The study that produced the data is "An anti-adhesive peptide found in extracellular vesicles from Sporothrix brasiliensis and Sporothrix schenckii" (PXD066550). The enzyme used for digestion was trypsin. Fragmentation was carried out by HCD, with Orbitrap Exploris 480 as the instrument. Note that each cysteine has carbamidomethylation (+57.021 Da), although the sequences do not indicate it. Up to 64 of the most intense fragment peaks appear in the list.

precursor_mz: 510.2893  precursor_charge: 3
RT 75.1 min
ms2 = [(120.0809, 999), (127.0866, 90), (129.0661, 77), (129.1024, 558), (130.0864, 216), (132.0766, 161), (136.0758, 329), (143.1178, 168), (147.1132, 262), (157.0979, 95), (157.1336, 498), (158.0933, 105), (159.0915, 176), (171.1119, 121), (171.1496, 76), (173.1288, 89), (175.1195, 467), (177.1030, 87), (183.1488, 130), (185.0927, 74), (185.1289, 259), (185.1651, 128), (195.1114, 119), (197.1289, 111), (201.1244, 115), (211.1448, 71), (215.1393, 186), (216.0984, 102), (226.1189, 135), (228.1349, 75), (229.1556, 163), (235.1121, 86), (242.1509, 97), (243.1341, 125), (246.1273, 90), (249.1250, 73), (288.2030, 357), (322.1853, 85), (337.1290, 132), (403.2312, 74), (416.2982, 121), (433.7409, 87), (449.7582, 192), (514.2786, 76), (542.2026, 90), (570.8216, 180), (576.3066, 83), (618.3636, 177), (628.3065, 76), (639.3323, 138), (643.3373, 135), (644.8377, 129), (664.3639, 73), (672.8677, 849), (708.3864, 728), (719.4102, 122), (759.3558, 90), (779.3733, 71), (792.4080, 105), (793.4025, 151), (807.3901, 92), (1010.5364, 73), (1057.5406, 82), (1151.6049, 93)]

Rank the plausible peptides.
{"LAGFLEVRPEELR": "confident, 99%"}

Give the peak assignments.
- 175.1195: y1
- 288.2030: y2
- 643.3373: y5
- 449.7582: y7 2+
- 514.2786: y8 2+
- 570.8216: y9 2+
- 672.8677: y11 2+
- 708.3864: y12 2+
- 185.1289: b2
- 242.1509: b3
- 158.0933: y1-NH3
- 1010.5364: y8-NH3
- 157.1336: a2
- 129.0661: int AG
- 215.1393: int LE-CO
- 243.1341: int LE
- 120.0809: imm. F

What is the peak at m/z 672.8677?
The ion observed at m/z 672.8677 is y11 2+. It represents the last 11 residues (GFLEVRPEELR), charge 2+.

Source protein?
Eukaryotic translation initiation factor 3 subunit L (SEUCBS140593_008625, A0ABP0CPK2, Sporothrix eucalyptigena), residues 402 to 414.

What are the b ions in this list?
b2 and b3.

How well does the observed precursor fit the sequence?
The calculated value is m/z 510.2876, and the resulting error is +3.4 ppm.